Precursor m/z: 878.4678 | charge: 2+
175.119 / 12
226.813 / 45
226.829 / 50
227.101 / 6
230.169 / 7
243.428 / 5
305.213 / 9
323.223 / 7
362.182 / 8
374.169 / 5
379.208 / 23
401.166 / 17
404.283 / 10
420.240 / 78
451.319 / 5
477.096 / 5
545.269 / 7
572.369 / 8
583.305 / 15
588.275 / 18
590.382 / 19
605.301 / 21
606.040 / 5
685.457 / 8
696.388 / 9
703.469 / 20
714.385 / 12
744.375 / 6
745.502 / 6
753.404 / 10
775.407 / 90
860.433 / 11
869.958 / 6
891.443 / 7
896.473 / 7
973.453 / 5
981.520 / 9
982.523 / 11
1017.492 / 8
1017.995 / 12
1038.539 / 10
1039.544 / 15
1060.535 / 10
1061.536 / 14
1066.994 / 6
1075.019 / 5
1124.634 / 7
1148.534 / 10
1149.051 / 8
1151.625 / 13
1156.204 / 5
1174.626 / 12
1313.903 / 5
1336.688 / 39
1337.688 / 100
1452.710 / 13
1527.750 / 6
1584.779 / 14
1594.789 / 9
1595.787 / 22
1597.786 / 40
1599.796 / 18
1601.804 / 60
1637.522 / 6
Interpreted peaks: 775.407 [y7]; 420.240 [b1]; 1336.688 [y12]; 379.208 [y3]; 605.301 [y5]; 588.275 [y5-NH3]; 583.305 [b2]; 1151.625 [b8]; 175.119 [y1]; 1060.535 [y10]; 753.404 [b4]; 1038.539 [b7]; 696.388 [b3]; 305.213 [intact tag]; 981.520 [b6]; 362.182 [y3-NH3]; 869.958 [precursor-NH3^2]; 374.169 [PEF internal]
Likeliest peptide: [TMTpro]-N[Deamidated]YLGIDGIPEFGR
Match confidence: 0.99
Chemical formula: C74[13C]7H123N17[15N]2O24
Calculated monoisotopic mass: 1754.9164 Da
Share of listed intensity explained: 36%
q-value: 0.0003
Neutral mass: 1754.921 Da
Order not fixed by the main ion series: I5-D6, P9-E10, F11-G12

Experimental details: Digested with trypsin. The spectra were recorded on Orbitrap Fusion Lumos.